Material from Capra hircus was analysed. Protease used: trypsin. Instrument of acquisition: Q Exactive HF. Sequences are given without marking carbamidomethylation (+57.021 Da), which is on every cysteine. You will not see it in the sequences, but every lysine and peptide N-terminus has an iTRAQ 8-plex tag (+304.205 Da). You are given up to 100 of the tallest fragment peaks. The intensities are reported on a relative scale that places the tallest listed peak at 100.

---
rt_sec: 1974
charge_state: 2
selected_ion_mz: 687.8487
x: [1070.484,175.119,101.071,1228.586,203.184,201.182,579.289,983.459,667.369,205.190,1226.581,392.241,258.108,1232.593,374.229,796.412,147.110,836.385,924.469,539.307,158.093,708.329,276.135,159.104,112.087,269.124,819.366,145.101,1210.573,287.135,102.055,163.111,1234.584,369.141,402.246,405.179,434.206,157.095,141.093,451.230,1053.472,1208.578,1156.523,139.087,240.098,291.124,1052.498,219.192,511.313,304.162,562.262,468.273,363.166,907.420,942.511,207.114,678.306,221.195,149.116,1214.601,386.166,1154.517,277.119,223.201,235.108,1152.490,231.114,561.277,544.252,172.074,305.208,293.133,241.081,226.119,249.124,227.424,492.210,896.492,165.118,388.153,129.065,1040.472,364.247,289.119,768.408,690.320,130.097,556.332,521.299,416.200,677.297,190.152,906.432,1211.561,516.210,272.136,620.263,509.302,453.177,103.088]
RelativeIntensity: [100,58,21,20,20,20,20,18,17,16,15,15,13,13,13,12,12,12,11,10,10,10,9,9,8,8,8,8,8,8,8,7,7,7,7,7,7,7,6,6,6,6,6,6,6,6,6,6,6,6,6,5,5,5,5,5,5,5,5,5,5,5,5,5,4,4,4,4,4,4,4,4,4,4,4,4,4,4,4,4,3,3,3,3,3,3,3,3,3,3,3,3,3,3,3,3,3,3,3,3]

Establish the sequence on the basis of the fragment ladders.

The neutral mass calculated from the precursor m/z 687.8487 and charge 2+ is 1373.683 Da.

Take water plus a proton (19.018) as the start and read the y series from the C-terminus:
y1 175.119: +156.101 = R
y2 304.162: +129.043 = E
y3 451.230: +147.068 = F
y4 579.289: +128.059 = Q
y5 708.329: +129.040 = E
y6 836.385: +128.056 = Q
y7 983.459: +147.074 = F
Last y -> MH+ (whole peptide): 391.23 = S with the terminal +304.21

Stepping through the b ions from the N-terminus, beginning from a proton (1.007):
b1 392.241: +391.234 = S with the terminal +304.21
b2 539.307: +147.066 = F
b3 667.369: +128.062 = Q
b4 796.412: +129.043 = E
b5 924.469: +128.057 = Q
Gap between the last b ion and the whole peptide (MH+, less water): 432.21 = an open gap

Peptide matched to the spectrum: SFQEQFER, computed mass 1373.688 Da.

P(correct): 99%
Matched peaks:
ion	m/z
imm Q	101.071
imm E	102.055
imm R-NH3	112.087
y1-NH3	158.093
y1	175.119
y2-NH3	287.135
y2	304.162
a1	364.247
internal-QEQ	386.166
b1	392.241
y3-NH3	434.206
y3	451.230
a2	511.313
b2-H2O	521.299
b2	539.307
y4-H2O	561.277
y4-NH3	562.262
y4	579.289
b3	667.369
y5-H2O	690.320
y5	708.329
b4	796.412
y6-NH3	819.366
y6	836.385
b5	924.469
y7	983.459